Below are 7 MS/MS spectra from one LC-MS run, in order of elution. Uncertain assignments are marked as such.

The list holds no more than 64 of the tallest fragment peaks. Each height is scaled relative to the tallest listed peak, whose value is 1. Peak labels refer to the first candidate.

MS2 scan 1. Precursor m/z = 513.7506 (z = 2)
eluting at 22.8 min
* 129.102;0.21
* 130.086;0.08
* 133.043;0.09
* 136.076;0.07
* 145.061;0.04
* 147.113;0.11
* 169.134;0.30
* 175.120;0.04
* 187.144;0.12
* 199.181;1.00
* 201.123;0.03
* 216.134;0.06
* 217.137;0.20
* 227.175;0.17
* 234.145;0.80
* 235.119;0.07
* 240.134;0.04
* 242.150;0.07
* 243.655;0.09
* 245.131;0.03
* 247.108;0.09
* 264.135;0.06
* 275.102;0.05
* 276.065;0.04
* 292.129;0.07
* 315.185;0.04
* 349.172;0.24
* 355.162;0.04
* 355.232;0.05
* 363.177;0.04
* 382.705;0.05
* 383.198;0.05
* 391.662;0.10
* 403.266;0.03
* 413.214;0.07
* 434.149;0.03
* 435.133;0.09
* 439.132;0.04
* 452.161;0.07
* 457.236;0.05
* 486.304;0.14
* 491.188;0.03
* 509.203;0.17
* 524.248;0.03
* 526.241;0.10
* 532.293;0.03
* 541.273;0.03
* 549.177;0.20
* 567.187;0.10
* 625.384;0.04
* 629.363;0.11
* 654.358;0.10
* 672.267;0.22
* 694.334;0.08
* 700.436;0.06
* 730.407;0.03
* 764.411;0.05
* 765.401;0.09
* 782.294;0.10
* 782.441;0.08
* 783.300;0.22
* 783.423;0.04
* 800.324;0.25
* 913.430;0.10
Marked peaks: 147.11 = y1 +K, 234.15 = y2 +S, 349.17 = y3 +N[Deamidated], 509.20 = y4 +C[Carbamidomethyl], 672.27 = y5 +Y, 800.32 = y6 +Q, 227.18 = b2 +LI, 355.23 = b3 +Q, 129.10 = y1-H2O, 130.09 = y1-NH3, 216.13 = y2-H2O, 491.19 = y4-H2O, 783.30 = y6-NH3, 391.66 = y6-H2O++, 199.18 = a2, 242.15 = internal IQ, 264.14 = internal QY-CO, 276.07 = internal C[Carbamidomethyl]N[Deamidated], 292.13 = internal QY, 439.13 = internal YC[Carbamidomethyl]N[Deamidated], 452.16 = internal QYC[Carbamidomethyl], 567.19 = internal QYC[Carbamidomethyl]N[Deamidated], 133.04 = immonium C(cam), 136.08 = immonium Y
Call: LIQYC[Carbamidomethyl]N[Deamidated]SK
P(correct): 0.99
Other contenders: -

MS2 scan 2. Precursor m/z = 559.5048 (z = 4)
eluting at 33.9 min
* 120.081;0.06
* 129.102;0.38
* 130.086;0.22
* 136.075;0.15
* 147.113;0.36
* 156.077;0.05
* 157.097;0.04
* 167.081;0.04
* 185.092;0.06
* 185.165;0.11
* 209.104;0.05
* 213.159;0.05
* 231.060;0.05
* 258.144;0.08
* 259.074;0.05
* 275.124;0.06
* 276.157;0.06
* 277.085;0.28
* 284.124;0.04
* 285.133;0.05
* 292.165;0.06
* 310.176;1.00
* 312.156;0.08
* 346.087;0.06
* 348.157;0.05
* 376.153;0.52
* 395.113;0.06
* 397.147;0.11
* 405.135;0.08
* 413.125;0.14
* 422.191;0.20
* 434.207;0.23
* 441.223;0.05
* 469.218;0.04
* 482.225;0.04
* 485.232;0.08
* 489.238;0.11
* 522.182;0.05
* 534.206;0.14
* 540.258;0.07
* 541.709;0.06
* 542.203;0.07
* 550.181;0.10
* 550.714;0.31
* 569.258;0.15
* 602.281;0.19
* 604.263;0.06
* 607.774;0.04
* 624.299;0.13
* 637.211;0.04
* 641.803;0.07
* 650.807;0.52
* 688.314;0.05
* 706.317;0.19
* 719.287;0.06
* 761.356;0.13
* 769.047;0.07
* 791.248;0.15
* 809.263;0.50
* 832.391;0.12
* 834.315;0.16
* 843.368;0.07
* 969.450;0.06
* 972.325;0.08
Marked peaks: 147.11 = y1 +K, 276.16 = y2 +E, 624.30 = y5 +GYQ, 761.36 = y6 +H, 832.39 = y7 +A, 969.45 = y8 +H, 485.23 = y8++, 602.28 = y10++ +SF, 650.81 = y11++ +P, 434.21 = y11+++, 277.09 = b2 +M[Oxidation]E, 376.15 = b3 +V, 489.24 = b4 +I, 604.26 = b5 +D, 719.29 = b6 +D, 834.32 = b7 +D, 129.10 = y1-H2O, 130.09 = y1-NH3, 258.14 = y2-H2O, 641.80 = y11-H2O++, 259.07 = b2-H2O, 312.16 = b3-CH4SO, 348.16 = a3, 157.10 = internal PS-CO, 167.08 = internal PS-H2O, 185.09 = internal PS, 185.17 = internal VI-CO, 209.10 = internal HA, 213.16 = internal VI, 231.06 = internal DD, 285.13 = internal FH, 346.09 = internal DDD, 469.22 = internal PSFH, 540.26 = internal PSFHA, 120.08 = immonium F, 136.08 = immonium Y
Call: M[Oxidation]EVIDDDVPSFHAHGYQEK with an M+2 precursor
P(correct): 0.99
Other contenders: -

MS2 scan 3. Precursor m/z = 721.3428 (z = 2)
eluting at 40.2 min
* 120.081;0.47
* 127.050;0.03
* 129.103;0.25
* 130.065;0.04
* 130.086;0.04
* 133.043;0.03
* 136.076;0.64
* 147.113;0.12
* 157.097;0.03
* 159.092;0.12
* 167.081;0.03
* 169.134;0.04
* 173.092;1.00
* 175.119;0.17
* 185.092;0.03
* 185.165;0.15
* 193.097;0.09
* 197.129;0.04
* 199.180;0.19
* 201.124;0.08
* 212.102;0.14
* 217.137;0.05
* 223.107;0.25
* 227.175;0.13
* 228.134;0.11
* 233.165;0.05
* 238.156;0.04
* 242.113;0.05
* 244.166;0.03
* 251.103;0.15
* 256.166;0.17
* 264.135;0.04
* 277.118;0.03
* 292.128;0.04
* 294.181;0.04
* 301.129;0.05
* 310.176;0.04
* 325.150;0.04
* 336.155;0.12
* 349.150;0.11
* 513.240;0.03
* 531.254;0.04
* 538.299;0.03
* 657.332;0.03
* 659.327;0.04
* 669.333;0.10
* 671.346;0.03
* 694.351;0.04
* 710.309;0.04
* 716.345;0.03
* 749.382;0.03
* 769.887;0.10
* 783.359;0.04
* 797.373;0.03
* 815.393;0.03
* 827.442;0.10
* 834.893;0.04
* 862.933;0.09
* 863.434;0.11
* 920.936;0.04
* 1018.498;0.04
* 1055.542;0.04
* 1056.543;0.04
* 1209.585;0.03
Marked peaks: 173.09 = y2 +PG, 336.16 = y3 +Y, 783.36 = y7, 228.13 = b2 +VQ, 659.33 = b6, 815.39 = b8 +VG, 349.15 = internal GYQ, 136.08 = immonium Y, 159.09 = immonium W
Call: VQSGTWVGYQYPG
P(correct): 0.45
Other contenders: -

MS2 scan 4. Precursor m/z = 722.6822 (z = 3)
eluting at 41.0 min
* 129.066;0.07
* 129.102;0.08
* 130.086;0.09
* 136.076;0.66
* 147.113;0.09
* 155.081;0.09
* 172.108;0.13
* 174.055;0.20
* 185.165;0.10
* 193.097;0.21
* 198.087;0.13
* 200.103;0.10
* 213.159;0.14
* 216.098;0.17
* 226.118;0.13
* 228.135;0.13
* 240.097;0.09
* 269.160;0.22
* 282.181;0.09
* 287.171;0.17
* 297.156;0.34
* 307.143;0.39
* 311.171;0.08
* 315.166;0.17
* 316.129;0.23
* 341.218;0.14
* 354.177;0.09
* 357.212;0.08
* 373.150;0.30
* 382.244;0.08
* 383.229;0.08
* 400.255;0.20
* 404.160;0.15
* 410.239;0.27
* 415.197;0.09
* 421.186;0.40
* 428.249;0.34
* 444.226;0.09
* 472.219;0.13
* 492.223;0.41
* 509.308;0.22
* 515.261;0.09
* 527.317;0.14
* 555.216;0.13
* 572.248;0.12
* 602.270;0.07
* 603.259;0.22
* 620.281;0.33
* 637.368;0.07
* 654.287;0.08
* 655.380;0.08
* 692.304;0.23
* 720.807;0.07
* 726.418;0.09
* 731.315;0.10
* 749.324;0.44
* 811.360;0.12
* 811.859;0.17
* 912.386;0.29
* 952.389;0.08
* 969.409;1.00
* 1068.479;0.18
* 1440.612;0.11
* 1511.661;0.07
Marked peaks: 147.11 = y1 +K, 307.14 = y2 +C[Carbamidomethyl], 421.19 = y3 +N, 492.22 = y4 +A, 620.28 = y5 +Q, 749.32 = y6 +E, 912.39 = y7 +Y, 969.41 = y8 +G, 1068.48 = y9 +V, 692.30 = y11++ +PW[Dioxidation], 1440.61 = y12 +G, 720.81 = y12++, 1511.66 = y13 +A, 129.07 = b2 +AG, 216.10 = b3 +S, 315.17 = b4 +V, 428.25 = b5 +L, 527.32 = b6 +V, 655.38 = b7 +Q, 726.42 = b8 +A, 129.10 = y1-H2O, 130.09 = y1-NH3, 404.16 = y3-NH3, 603.26 = y5-NH3, 731.32 = y6-H2O, 952.39 = y8-NH3, 811.36 = y14-H2O++, 198.09 = b3-H2O, 297.16 = b4-H2O, 410.24 = b5-H2O, 509.31 = b6-H2O, 637.37 = b7-H2O, 287.17 = a4, 400.26 = a5, 155.08 = internal GP, 172.11 = internal QA-CO, 185.17 = internal VL-CO, 200.10 = internal QA, 213.16 = internal VL, 226.12 = internal AGP, 228.14 = internal VQ, 316.13 = internal PW[Dioxidation], 341.22 = internal LVQ, 354.18 = internal QAGP, 357.21 = internal GSVL, 373.15 = internal GPW[Dioxidation], 415.20 = internal PW[Dioxidation]V, 472.22 = internal GPW[Dioxidation]V, 136.08 = immonium Y, 811.86 = y14-H2O++ isotope
Call: AGSVLVQAGPW[Dioxidation]VGYEQANC[Carbamidomethyl]K
P(correct): 0.90
Other contenders: -

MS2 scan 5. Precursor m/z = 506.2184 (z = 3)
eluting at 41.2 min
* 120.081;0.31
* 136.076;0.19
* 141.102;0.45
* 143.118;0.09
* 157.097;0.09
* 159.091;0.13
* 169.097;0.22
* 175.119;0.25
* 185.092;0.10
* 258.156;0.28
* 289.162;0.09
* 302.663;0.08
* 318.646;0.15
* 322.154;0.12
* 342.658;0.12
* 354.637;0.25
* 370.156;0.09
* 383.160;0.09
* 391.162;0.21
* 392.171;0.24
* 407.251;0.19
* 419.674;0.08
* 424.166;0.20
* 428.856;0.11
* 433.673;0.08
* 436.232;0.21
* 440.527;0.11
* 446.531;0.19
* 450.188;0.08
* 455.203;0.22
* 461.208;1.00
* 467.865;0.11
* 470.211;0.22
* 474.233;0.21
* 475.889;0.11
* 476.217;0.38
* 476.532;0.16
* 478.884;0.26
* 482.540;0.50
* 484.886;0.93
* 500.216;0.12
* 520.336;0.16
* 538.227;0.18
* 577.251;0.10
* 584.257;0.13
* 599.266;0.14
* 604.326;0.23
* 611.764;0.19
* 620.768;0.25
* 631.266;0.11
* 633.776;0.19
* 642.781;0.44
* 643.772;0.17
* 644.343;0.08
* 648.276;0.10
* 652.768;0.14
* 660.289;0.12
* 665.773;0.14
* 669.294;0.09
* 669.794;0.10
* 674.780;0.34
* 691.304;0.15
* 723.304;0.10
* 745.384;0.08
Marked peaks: 175.12 = y1 +R, 322.15 = y2 +M[Oxidation], 538.23 = y4 +SE, 631.27 = y10++, 674.78 = y11++ +S, 450.19 = y11+++, 723.30 = y12++ +P, 482.54 = y12+++, 169.10 = b2 +AP, 258.16 = y2-CH4SO, 474.23 = y4-CH4SO, 691.30 = y6-NH3, 745.38 = y7-CH4SO, 599.27 = y10-CH4SO++, 642.78 = y11-CH4SO++, 665.77 = y11-H2O++, 141.10 = a2, 484.89 = precursor-CH4SO+++, 500.22 = precursor-H2O+++, 159.09 = immonium W
Call: APSWIDTGLSEM[Oxidation]R plus a calcium ion in place of two protons (+37.947 Da), site not determined
P(correct): 0.90
Other contenders: -

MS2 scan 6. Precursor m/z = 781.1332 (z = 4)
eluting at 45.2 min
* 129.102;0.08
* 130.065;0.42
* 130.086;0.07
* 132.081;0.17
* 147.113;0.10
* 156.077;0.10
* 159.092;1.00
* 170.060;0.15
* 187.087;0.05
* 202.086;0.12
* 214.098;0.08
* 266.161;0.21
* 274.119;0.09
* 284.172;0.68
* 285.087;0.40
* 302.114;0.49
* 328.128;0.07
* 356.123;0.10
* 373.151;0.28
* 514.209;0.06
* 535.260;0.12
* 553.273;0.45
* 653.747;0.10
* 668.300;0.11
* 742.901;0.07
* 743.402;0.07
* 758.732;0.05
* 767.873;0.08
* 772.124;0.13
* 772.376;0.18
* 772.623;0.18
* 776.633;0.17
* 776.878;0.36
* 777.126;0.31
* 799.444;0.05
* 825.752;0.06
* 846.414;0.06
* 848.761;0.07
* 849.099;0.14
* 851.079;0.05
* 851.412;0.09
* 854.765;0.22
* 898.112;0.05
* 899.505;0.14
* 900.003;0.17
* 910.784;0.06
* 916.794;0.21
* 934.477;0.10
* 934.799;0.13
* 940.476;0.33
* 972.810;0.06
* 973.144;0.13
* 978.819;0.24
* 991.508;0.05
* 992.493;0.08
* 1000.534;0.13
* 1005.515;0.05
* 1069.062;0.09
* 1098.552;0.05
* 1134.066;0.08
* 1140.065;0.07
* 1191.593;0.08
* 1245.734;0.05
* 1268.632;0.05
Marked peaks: 147.11 = y1 +K, 284.17 = y2 +H, 553.27 = y5 +GPD, 668.30 = y6 +D, 742.90 = y13++, 799.44 = y14++ +L, 899.51 = y16++ +SL, 1000.53 = y18++ +SD, 1069.06 = y19++ +H, 758.73 = y20+++ +H, 825.75 = y22+++ +NS, 854.77 = y23+++ +S, 916.79 = y24+++ +W, 940.48 = y25+++ +A, 978.82 = y26+++ +D, 302.11 = b2 +WD, 373.15 = b3 +A, 129.10 = y1-H2O, 130.09 = y1-NH3, 266.16 = y2-H2O, 535.26 = y5-H2O, 653.75 = b11-NH3++, 274.12 = a2, 159.09 = immonium W, 743.40 = y13++ isotope, 900.00 = y16++ isotope
Call: WDAWSNSHHSDSLLSLRPLHIDGPDHK with an M+1 precursor
P(correct): 0.98
Other contenders: -

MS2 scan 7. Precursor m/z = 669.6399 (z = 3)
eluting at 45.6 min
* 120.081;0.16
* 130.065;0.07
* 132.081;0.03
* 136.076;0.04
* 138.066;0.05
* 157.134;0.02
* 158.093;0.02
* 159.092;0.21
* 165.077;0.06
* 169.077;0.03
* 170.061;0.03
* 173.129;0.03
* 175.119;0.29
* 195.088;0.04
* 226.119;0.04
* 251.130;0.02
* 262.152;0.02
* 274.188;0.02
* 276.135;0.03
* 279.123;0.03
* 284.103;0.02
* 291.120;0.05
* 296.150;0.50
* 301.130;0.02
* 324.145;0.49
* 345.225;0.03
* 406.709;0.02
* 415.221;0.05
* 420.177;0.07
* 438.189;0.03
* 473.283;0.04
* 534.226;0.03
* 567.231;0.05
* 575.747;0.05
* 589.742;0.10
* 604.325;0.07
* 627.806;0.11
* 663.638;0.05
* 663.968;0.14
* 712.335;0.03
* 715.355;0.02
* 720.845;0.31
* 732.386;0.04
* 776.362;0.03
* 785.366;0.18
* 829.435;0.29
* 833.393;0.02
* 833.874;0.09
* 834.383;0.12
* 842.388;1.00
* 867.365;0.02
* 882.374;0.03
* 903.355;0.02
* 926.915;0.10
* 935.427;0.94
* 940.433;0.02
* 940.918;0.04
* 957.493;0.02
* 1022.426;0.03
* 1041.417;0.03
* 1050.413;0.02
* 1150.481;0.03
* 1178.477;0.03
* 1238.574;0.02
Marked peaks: no ion series assigned
Call: none found

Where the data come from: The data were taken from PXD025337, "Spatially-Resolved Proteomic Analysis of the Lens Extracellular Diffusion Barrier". Sample origin: Bos taurus. Conditions of this sample: material: lens cortex (laser capture microdissected). Protease: trypsin. Instrument: Q Exactive Plus (fragmentation by HCD).